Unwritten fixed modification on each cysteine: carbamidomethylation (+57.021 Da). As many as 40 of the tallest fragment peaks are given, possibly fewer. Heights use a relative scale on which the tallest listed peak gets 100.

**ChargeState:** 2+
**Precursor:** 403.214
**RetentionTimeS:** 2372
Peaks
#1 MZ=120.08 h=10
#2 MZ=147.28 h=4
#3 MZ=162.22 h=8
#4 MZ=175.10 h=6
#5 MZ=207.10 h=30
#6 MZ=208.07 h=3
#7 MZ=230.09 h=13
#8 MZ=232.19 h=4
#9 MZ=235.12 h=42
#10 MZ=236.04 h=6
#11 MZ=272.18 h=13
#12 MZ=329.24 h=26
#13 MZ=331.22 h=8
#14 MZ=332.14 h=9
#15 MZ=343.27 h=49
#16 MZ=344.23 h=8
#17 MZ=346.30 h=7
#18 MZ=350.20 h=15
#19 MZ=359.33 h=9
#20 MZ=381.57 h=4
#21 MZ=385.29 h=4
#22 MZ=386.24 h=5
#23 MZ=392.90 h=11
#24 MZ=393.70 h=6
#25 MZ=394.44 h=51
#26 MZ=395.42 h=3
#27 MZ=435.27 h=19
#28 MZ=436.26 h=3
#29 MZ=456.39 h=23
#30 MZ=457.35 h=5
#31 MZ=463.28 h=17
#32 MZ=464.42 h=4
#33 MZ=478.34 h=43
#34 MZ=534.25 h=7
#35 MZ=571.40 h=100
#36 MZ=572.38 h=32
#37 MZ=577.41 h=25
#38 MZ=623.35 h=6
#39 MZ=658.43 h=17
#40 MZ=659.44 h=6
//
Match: FSDIAPR 0.99
PTMs: none
Elemental formula: C36H56N10O11
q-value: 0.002
Protein's organism: Thermaerobacillus caldiproteolyticus
Observed mass: 804.413 Da
Interpreted peaks:
571.40	y5
394.44	precursor-H2O++
343.27	y3
235.12	b2
572.38	y5 isotope
207.10	a2
456.39	y4
435.27	a4
463.28	b4
658.43	y6
350.20	b3
272.18	y2
332.14	b3-H2O
534.25	b5
175.10	y1
659.44	y6 isotope
457.35	y4 isotope
464.42	b4 isotope

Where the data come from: The sample under study is from Thermaerobacillus caldiproteolyticus. Sample details: strain: 1A02591; material: culture supernatant (secretome); medium: casein medium (0.3% casein, 0.2% yeast extract, artificial seawater, pH 7.5); time: 12 h growth at 55°C; extract: TCA/acetone precipitated proteins, trypsin digest; genome: JAEILW000000000. Proteins were cut into peptides with trypsin. Instrument used: LTQ Orbitrap Elite. Fragmentation used: CID. Fragment tolerance: 0.5 m/z.